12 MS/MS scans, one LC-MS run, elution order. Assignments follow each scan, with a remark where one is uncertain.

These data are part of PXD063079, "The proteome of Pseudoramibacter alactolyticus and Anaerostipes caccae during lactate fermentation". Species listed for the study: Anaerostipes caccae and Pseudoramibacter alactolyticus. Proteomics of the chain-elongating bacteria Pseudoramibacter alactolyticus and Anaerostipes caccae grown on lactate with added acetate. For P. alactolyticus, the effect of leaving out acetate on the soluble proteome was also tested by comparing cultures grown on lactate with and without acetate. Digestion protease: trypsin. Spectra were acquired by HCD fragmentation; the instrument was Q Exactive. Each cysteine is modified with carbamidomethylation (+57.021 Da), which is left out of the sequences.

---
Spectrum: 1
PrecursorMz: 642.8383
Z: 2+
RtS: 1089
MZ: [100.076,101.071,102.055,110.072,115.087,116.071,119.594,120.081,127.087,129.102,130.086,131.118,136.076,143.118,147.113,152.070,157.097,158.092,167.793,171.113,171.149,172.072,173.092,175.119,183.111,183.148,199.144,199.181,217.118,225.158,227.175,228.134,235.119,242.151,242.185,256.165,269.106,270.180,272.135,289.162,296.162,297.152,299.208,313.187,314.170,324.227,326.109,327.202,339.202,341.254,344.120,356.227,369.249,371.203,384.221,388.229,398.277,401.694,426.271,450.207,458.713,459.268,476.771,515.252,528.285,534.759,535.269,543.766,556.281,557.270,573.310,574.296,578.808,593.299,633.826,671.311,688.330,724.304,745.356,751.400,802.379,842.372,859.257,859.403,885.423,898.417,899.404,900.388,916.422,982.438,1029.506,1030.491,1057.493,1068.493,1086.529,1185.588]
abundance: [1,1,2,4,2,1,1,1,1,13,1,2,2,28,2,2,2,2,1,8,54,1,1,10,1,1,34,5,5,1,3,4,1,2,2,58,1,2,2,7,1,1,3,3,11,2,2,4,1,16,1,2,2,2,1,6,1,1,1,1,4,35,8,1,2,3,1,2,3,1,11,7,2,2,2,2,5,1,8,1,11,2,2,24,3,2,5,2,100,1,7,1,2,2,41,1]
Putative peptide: VVGIGGGGNN[+0.9840]AVNR
Posterior probability: 0.55
Also possible: VVGIGGGGN[+0.9840]NAVNR 0.45
Annotation, assuming the first: 916.422 y10, 256.165 b3, 171.149 a2, 1086.529 y12, 459.268 y4, 199.144 b2, 143.118 internal-GI-CO, 859.403 y9, 341.254 a4, 129.102 internal-VG-CO, 802.379 y8, 175.119 y1, 745.356 y7, 171.113 internal-GI, 289.162 y2, 574.296 y5, 1029.506 y11, 388.229 y3, 688.330 y6, 899.404 y10-NH3, 458.713 y10²⁺, 327.202 internal-VGIG, 228.134 internal-GIG, 543.766 y12²⁺, 671.311 y6-NH3, 633.826 precursor-H2O²⁺, 371.203 y3-NH3, 842.372 y9-NH3, 272.135 y2-NH3, 593.299 y13²⁺, 369.249 b4, 157.097 internal-VG, 270.180 internal-VGI, 158.092 y1-NH3, 344.120 internal-GGNN[+0.9840], 515.252 y11²⁺, 450.207 y10-NH3²⁺, 398.277 a5, 1185.588 y13, 401.694 y8²⁺, 426.271 b5, 557.270 y5-NH3, 172.072 internal-GN

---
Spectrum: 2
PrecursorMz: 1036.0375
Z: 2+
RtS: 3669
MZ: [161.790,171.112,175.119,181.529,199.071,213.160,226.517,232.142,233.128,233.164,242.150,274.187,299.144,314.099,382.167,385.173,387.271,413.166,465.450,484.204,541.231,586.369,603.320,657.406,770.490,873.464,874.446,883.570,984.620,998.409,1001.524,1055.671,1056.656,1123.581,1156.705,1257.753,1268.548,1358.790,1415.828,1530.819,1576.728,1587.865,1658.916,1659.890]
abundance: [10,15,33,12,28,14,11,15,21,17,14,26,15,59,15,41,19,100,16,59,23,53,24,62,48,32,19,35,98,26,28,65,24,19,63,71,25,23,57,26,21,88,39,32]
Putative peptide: TN[-17.0265]DVAGDGTTTATLLAQAIVR
Posterior probability: 0.75
Also possible: none found
Annotation: 413.166 b4, 984.620 y9, 1587.865 y16, 1257.753 y12, 1055.671 y10, 1156.705 y11, 657.406 y6, 484.204 b5, 314.099 b3, 1415.828 y14, 586.369 y5, 770.490 y7, 385.173 a4, 1658.916 y17, 883.570 y8, 175.119 y1, 199.071 b2, 274.187 y2, 998.409 b11-H2O, 1358.790 y13, 541.231 b6, 387.271 y3, 171.112 internal-VA, 213.160 internal-IV

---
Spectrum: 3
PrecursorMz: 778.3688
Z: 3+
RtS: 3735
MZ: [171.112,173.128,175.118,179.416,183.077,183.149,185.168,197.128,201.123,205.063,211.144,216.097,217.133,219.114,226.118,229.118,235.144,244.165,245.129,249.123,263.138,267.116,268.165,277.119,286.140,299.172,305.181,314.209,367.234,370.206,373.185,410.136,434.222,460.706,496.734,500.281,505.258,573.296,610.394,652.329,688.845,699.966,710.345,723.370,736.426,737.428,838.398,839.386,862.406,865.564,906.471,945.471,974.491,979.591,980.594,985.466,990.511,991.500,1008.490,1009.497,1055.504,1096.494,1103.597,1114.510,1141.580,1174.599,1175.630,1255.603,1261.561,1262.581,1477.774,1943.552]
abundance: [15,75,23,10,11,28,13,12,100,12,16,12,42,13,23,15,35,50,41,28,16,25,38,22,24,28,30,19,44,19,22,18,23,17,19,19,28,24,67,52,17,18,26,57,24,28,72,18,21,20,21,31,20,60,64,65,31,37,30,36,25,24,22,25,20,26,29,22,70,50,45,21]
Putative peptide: TVIWN[+0.9840]GPM[+15.9949]GVFEFDAFAEGTK
Posterior probability: 0.55
Also possible: TVIWNGPM[+15.9949]GVFEFDAFAEGTK selected as M+1 0.30
Annotation, assuming the first: 201.123 b2, 173.128 a2, 838.398 y8, 1261.561 y11, 985.466 y9, 723.370 y7, 652.329 y6, 305.181 y3, 505.258 y5, 1055.504 b10-NH3, 1114.510 y10, 1096.494 y10-H2O, 434.222 y4, 314.209 b3, 500.281 b4

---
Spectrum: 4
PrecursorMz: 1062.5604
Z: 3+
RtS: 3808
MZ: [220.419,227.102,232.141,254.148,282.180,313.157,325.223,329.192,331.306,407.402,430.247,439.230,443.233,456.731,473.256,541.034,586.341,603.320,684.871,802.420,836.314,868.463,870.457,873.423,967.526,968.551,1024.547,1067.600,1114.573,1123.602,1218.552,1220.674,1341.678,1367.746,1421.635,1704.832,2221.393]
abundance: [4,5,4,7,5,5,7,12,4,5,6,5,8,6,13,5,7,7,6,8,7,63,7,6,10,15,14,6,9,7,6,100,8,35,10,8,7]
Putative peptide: LKALCPEMADYELVAIFPVGVPAAGAAPASR selected as M+1
Posterior probability: 0.90
Also possible: none found
Annotation: 1220.674 y14, 868.463 y10, 1367.746 y15, 1024.547 y12, 473.256 internal-KALC, 1421.635 b12, 967.526 y11, 1704.832 b15, 1123.602 y13, 254.148 internal-PVG, 586.341 b5, 430.247 y4, 227.102 internal-PE, 439.230 internal-PAAGAA

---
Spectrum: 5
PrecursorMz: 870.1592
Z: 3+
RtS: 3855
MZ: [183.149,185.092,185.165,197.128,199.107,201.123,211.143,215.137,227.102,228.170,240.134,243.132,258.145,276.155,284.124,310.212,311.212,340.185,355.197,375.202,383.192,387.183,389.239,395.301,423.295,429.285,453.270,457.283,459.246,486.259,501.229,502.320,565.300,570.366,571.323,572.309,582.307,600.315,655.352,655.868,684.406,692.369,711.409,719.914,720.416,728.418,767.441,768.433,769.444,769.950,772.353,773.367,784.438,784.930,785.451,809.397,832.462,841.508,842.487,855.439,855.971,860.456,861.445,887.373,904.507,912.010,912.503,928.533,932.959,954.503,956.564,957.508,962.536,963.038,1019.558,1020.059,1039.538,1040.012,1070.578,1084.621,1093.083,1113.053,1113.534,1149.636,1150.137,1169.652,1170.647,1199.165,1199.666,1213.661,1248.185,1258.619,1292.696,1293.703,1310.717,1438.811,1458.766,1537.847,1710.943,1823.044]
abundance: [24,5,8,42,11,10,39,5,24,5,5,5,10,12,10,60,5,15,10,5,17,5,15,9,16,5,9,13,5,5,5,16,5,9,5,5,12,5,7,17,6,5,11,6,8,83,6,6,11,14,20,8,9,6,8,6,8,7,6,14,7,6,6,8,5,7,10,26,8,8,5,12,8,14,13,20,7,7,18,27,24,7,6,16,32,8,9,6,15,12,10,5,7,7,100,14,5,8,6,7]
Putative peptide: IPVLFNTLGDVKPEGVSIPELLEK selected as M+1
Posterior probability: 0.99
Also possible: none found
Annotation: 1310.717 y12, 728.418 y6, 310.212 b3, 197.128 internal-PV, 211.143 b2, 1150.137 y21²⁺ 13C, 1084.621 y10, 928.533 y8, 183.149 a2, 1093.083 y20²⁺, 227.102 internal-PE, 1020.059 y19²⁺ 13C, 1070.578 b10, 655.868 y12²⁺, 383.192 internal-PEGV, 423.295 b4, 502.320 y4, 1149.636 y21²⁺, 340.185 internal-IPE, 1199.666 y22²⁺ 13C, 389.239 y3, 1438.811 y13, 769.950 y14²⁺ 13C, 963.038 y18²⁺ 13C, 1019.558 y19²⁺, 457.283 internal-PVLF, 276.155 y2, 1213.661 y11, 769.444 y14²⁺, 199.107 internal-PE-CO, 355.197 internal-KPE, 258.145 y2-H2O, 201.123 internal-SI, 284.124 internal-PEG, 395.301 a4, 453.270 internal-IPEL, 570.366 b5, 1170.647 b11 13C, 720.416 y13²⁺ 13C, 962.536 y18²⁺, 785.451 b7, 1169.652 b11, 1293.703 y12-NH3, 841.508 y7, 912.010 y17²⁺, 1292.696 y12-H2O, 719.914 y13²⁺, 1199.165 y22²⁺, 767.441 b7-H2O, 684.406 b6, 768.433 b7-NH3, 243.132 internal-EL, 228.170 internal-VK, 571.323 internal-PVLFN, 375.202 internal-LFN, 215.137 internal-TL, 387.183 internal-TLGD

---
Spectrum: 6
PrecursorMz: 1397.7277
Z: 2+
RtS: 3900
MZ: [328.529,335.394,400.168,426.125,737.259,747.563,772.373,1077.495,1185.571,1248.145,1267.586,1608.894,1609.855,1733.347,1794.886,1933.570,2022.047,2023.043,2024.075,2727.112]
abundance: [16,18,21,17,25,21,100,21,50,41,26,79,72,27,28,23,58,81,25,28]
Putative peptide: ALDLFAN[+0.9840]VRPVSIPDQGIDWTFYR
Posterior probability: 0.35
Also possible: ALDLFANVRPVSIPDQGIDWTFYR selected as M+1 0.25
Annotation, assuming the first: 772.373 y5, 2023.043 b19, 1609.855 b15, 1185.571 y9, 1248.145 y21²⁺

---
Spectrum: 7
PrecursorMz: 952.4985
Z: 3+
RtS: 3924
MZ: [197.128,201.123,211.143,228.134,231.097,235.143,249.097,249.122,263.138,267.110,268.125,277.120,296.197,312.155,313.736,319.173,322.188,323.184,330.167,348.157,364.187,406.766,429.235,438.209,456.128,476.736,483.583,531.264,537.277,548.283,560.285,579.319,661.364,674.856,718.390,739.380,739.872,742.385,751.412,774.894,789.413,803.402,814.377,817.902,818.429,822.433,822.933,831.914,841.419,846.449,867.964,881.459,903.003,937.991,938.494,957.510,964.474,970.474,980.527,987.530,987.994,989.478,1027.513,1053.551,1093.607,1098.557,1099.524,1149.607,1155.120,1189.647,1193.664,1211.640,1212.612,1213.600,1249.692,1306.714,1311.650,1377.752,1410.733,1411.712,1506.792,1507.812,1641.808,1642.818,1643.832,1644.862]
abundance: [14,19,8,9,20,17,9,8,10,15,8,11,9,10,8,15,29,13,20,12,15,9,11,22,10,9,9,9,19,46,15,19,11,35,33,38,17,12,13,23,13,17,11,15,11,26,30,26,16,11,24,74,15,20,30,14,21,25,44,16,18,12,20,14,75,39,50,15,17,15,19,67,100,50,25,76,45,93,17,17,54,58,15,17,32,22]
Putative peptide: KGHDVTIFEALHEAGGVLVYGIPEFR selected as M+1
Posterior probability: 0.99
Also possible: none found
Annotation: 1377.752 y13, 1306.714 y12, 1093.607 y9, 881.459 y7, 1211.640 b11, 1506.792 y14, 548.283 y4, 980.527 y8, 1098.557 b10, 739.380 b13²⁺, 674.856 b12²⁺, 718.390 y6, 1643.832 y15, 938.494 b18²⁺ 13C, 822.933 y15²⁺ 13C, 322.188 y2, 822.433 y15²⁺, 831.914 b16²⁺, 1249.692 y11, 774.894 b14²⁺, 438.209 b4, 1027.513 b9, 937.991 b18²⁺, 201.123 internal-VT, 537.277 b5, 235.143 internal-VY-CO, 803.402 b15²⁺, 987.530 b19²⁺, 267.110 internal-HE, 323.184 b3, 751.412 b7, 348.157 internal-FEA, 661.364 y5, 429.235 internal-DVTI, 277.120 internal-FE, 263.138 internal-VY, 531.264 y4-NH3, 249.097 internal-HE-H2O, 211.143 internal-IP, 249.122 internal-FE-CO

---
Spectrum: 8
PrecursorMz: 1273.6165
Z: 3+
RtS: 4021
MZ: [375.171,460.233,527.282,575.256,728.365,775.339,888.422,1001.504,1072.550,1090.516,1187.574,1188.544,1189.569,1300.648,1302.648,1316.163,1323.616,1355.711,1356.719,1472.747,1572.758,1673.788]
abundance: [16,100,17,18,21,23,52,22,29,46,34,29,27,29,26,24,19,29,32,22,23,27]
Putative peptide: LFTSESVTEGHPDKICDQVSDAVLDAILAEDPMGR selected as M+3
Posterior probability: 0.90
Also possible: none found
Annotation: 460.233 y4, 888.422 y8, 1187.574 y11, 1072.550 y10, 1300.648 y12, 1188.544 b11, 775.339 y7, 1001.504 y9, 575.256 y5

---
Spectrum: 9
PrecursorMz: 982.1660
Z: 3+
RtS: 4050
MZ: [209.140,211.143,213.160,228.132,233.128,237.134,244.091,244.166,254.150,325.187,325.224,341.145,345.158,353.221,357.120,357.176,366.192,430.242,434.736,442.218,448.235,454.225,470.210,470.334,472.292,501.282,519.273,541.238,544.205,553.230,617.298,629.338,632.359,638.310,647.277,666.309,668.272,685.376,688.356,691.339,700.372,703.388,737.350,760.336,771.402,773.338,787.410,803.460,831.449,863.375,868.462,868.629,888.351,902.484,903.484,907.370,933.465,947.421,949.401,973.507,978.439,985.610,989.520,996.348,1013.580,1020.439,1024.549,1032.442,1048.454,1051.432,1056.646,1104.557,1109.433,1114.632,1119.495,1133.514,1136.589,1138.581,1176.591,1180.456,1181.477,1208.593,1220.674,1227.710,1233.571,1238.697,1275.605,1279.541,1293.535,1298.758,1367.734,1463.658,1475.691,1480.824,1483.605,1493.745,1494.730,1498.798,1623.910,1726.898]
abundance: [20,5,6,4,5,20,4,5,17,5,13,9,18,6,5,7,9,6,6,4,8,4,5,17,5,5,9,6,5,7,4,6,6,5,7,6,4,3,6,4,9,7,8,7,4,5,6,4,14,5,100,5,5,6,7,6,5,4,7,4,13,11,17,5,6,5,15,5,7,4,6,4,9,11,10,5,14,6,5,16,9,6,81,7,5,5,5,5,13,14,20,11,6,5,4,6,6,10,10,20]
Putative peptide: ALCPEMADYELVAIFPVGVPAAGAAPASR selected as M+1
Posterior probability: 0.99
Also possible: none found
Annotation: 868.462 y10, 1220.674 y14, 1367.734 y15, 345.158 b3, 254.150 internal-PVG, 1180.456 b10, 1024.549 y12, 1293.535 b11, 1463.658 b13, 700.372 y8, 430.242 y4, 434.736 y10²⁺, 629.338 y7, 773.338 b7, 501.282 y5, 325.187 internal-GVPA, 1480.824 y16, 888.351 b8, 544.205 internal-PEMAD, 442.218 b4, 1051.432 b9, 771.402 y9

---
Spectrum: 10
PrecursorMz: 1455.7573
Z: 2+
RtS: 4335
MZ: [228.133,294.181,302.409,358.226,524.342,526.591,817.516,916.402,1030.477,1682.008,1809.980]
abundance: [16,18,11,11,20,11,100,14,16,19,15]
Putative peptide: INVDEESELAQQFQIM[+15.9949]SIPTLLVFK selected as M+2
Posterior probability: 0.45
Also possible: none found
Annotation: 817.516 y7, 524.342 internal-PTLLV, 294.181 y2, 228.133 b2, 916.402 b8

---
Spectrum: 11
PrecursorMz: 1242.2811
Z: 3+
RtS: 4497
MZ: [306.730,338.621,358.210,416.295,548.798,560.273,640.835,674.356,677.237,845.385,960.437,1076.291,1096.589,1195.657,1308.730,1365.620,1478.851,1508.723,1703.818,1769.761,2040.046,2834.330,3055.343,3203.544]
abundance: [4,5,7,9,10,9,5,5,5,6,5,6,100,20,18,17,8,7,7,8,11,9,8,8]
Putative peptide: YGVPFISDLSFDEVDPADYDGILVPGGWAPDKLR selected as M+1
Posterior probability: 0.60
Also possible: none found
Annotation: 1096.589 y10, 1195.657 y11, 1308.730 y12, 2040.046 y19, 548.798 y10²⁺, 560.273 internal-PFISD, 416.295 y3, 1478.851 y14, 358.210 internal-PFI

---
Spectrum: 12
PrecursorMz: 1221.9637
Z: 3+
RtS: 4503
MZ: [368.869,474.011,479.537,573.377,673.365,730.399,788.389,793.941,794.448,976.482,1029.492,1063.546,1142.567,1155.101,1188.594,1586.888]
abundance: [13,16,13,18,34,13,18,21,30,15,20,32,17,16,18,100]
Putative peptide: INVDEESELAQQFQIMSIPTLLVFKDGEIAQR selected as M+2
Posterior probability: 0.25
Also possible: IN[+0.9840]VDEESELAQQFQIMSIPTLLVFKDGEIAQR selected as M+1 0.20
Annotation, assuming the first: 1586.888 y14, 673.365 y6, 1063.546 y9, 794.448 y14²⁺ 13C, 793.941 y14²⁺, 1029.492 b9, 788.389 y7